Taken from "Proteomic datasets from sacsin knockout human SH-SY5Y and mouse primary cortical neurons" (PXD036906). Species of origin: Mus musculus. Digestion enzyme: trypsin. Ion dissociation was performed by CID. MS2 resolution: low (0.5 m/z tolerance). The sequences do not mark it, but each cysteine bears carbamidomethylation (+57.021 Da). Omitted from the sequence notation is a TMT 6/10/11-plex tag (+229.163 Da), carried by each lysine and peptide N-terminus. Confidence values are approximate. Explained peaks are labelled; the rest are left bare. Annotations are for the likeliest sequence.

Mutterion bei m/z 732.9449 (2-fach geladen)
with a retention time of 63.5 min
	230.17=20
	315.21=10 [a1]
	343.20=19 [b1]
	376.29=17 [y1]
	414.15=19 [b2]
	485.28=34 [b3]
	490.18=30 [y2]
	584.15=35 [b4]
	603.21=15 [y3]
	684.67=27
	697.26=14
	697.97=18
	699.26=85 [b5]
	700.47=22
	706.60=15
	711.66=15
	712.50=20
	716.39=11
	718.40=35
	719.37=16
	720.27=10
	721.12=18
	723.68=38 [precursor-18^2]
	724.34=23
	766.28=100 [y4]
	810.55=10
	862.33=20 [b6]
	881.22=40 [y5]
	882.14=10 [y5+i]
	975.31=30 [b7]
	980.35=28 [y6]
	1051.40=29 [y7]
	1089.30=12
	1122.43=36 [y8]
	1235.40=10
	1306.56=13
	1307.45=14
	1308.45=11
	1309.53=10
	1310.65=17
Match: LAAVDYINK
ID confidence: 99%
Lower-ranked matches: none close
Modified residues: only the fixed ones
Precursor error: -0.1 ppm
Explained intensity: 62%
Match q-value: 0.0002
Organism: Bos taurus
Cleavage: one end was not made by the enzyme
Order taken from the database: none